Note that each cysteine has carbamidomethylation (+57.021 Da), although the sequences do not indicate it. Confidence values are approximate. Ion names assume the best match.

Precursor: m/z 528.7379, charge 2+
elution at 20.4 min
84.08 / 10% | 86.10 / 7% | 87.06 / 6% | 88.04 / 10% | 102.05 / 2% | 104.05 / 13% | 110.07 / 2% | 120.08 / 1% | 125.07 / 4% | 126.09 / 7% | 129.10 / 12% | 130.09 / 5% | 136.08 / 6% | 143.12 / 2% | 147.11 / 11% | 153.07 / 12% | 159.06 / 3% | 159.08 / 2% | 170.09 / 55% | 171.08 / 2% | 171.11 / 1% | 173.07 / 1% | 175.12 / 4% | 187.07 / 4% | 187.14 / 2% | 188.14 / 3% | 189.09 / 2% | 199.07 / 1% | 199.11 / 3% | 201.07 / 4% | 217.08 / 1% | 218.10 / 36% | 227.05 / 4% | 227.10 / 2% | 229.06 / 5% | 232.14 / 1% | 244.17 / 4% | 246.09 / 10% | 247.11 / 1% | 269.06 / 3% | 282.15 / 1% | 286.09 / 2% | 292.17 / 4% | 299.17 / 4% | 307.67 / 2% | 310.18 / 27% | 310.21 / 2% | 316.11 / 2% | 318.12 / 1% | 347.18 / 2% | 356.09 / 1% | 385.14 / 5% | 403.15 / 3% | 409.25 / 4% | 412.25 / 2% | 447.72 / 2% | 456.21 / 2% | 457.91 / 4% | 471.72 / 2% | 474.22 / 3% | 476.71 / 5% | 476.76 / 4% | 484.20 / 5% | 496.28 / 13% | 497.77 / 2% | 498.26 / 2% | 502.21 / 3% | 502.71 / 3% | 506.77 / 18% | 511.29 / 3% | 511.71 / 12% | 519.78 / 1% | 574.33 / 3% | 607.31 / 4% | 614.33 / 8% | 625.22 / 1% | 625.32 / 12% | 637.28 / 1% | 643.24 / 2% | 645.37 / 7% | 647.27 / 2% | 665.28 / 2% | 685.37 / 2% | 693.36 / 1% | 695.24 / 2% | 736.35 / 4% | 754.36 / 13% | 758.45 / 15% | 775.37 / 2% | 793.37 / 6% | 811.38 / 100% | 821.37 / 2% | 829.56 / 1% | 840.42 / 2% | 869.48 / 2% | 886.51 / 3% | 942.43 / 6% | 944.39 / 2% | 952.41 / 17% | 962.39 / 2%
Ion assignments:
- 147.11: y1 +K
- 310.18: y2 +Y
- 409.25: y3 +V
- 496.28: y4 +S
- 625.32: y5 +E
- 754.36: y6 +E
- 811.38: y7 +G
- 942.43: y8 +M
- 471.72: y8++
- 246.09: b2 +NM
- 129.10: y1-H2O
- 130.09: y1-NH3
- 292.17: y2-H2O
- 607.31: y5-H2O
- 736.35: y6-H2O
- 793.37: y7-H2O
- 229.06: b2-NH3
- 286.09: b3-NH3
- 87.06: a1
- 218.10: a2
- 159.08: int. GE-CO
- 187.07: int. GE
- 189.09: int. ES-CO
- 199.07: int. ES-H2O
- 217.08: int. ES
- 316.11: int. GEE
- 318.12: int. MGE
- 403.15: int. GEES
- 84.08: immonium K-NH3
- 102.05: immonium E
- 104.05: immonium M
- 136.08: immonium Y
Best match: NMGEESVYK (confidence 0.99)
Modifications: none
Monoisotopic mass: 1055.4594 Da
Bond coverage: 8 of 8
Source protein: Uncharacterized protein (TGME49_231410, A0A125YYF7)
Residues: 312-320
Protein's organism: Toxoplasma gondii
Observed mass: 1055.461 Da
Stretches of unproven order: none

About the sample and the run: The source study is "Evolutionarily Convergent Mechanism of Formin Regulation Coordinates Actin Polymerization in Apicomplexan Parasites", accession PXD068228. The sample comes from Toxoplasma gondii ME49. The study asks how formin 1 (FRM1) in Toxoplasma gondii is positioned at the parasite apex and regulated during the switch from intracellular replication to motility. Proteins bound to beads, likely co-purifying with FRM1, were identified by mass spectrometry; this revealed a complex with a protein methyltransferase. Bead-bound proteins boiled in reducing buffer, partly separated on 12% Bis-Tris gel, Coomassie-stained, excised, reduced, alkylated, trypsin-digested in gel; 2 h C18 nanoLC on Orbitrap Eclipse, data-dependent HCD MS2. The sample: strain: ME49; extract: in-gel tryptic digest. The proteins were cleaved with trypsin. Measured on Orbitrap Eclipse.